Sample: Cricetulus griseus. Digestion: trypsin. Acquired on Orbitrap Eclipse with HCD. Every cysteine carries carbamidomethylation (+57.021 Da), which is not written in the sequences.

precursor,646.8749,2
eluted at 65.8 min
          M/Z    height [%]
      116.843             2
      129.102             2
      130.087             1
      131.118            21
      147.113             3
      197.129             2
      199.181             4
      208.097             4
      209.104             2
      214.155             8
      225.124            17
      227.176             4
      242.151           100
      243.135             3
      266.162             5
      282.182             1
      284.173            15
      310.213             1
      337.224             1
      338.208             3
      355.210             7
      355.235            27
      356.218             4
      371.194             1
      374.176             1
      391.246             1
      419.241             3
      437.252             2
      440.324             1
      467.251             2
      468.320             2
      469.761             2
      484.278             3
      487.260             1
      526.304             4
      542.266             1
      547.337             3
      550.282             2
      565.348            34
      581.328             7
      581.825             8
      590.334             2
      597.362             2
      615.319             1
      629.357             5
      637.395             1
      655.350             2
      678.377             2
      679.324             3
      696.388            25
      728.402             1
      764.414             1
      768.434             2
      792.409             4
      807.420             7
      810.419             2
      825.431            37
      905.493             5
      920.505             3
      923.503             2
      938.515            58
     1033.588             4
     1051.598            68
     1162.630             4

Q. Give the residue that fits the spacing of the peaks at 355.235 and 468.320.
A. For a gap of 113.085, the match is leucine or isoleucine (L/I), with residue mass 113.084.

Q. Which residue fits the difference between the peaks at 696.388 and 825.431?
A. Peak-to-peak difference 129.043; matches glutamate (E), residue mass 129.043.

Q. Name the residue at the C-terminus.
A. K = lysine.

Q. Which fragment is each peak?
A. 129.10 -> y1-H2O, 130.09 -> y1-NH3, 147.11 -> y1, 199.18 -> int. IL-CO, 209.10 -> int. AH, 214.16 -> a2, 225.12 -> b2-NH3, 227.18 -> int. IL, 242.15 -> b2, 243.14 -> int. LE, 266.16 -> y2-H2O, 282.18 -> int. PLA, 284.17 -> y2, 337.22 -> b3-H2O, 338.21 -> b3-NH3, 355.21 -> y3, 355.24 -> b3, 356.22 -> int. ILE, 374.18 -> int. LEM, 419.24 -> int. PLAH, 440.32 -> a4, 468.32 -> b4, 469.76 -> y8++, 484.28 -> int. QILE, 487.26 -> int. ILEM, 526.30 -> y9++, 565.35 -> y5, 581.33 -> y10-H2O++, 581.83 -> y10-NH3++, 590.33 -> y10++, 597.36 -> b5, 696.39 -> y6, 728.40 -> b6, 807.42 -> y7-H2O, 825.43 -> y7, 920.51 -> y8-H2O, 938.52 -> y8, 1033.59 -> y9-H2O, 1051.60 -> y9, 1162.63 -> y10-NH3

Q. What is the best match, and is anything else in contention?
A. LQILEMPLAHK
Confidence: 99%

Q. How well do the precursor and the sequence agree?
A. The theoretical value, m/z 646.8734, yields a relative error of +2.3 ppm.

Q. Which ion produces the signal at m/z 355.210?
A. m/z: 355.210 | Ion: y3 | Description: the last 3 residues (AHK), charge 1+

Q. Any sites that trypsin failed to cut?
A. Missed sites: 0.